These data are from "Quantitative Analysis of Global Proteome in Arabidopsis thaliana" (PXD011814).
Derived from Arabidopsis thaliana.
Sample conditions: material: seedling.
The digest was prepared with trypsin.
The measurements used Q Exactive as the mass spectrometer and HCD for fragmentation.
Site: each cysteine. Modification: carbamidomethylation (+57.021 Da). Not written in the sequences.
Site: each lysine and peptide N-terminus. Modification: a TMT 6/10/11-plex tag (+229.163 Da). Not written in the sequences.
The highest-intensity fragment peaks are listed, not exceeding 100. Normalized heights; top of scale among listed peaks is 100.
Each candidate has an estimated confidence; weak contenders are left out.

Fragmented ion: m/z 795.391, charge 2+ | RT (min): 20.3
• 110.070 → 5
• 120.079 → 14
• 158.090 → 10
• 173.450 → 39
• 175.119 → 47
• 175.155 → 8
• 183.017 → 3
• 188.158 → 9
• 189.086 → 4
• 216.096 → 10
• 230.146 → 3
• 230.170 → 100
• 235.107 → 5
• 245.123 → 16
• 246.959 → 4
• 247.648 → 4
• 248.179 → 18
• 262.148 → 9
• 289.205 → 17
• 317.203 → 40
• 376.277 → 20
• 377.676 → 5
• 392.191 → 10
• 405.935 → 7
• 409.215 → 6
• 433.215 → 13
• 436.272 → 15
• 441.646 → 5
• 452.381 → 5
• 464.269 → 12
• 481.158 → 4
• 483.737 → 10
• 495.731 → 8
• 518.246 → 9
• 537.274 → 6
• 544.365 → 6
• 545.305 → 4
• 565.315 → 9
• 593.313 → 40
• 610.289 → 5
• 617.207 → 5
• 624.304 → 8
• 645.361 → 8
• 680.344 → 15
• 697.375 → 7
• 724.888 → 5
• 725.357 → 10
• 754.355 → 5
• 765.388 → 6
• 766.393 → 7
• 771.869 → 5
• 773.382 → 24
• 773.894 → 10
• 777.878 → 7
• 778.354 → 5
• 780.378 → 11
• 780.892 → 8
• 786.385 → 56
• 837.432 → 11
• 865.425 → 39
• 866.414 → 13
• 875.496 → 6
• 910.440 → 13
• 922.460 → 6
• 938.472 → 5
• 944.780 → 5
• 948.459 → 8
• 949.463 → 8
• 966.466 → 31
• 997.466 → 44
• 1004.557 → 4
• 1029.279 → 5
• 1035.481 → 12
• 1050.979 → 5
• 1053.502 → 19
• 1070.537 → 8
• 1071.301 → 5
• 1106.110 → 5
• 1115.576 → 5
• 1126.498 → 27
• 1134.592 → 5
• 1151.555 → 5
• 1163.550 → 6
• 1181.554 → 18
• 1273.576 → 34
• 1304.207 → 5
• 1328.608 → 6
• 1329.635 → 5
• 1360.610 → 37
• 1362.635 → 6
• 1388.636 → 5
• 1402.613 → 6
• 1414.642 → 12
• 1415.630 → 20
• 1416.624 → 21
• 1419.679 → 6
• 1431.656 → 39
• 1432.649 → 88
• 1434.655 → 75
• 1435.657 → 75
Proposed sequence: SFESNATSQFSR (confidence 0.99)
Mods: only the fixed ones
Share of listed intensity explained: 47%
Cleavages seen: 10 of 11
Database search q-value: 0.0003
Fragment matches: 120.079 is F immonium, 158.090 is y1-NH3, 175.119 is y1, 230.170 is whole tag, 245.123 is y2-NH3, 262.148 is y2, 289.205 is a1, 317.203 is b1, 392.191 is y3-NH3, 409.215 is y3, 436.272 is a2, 464.269 is b2, 537.274 is y4, 565.315 is a3, 593.313 is b3, 624.304 is y5, 680.344 is b4, 725.357 is y6, 786.385 is parent-H2O^2, 837.432 is a6, 865.425 is b6, 910.440 is y8, 938.472 is a7, 948.459 is b7-H2O, 949.463 is b7-NH3, 966.466 is b7, 997.466 is y9, 1035.481 is b8-H2O, 1053.502 is b8, 1126.498 is y10, 1163.550 is b9-H2O, 1181.554 is b9, 1273.576 is y11, 1328.608 is b10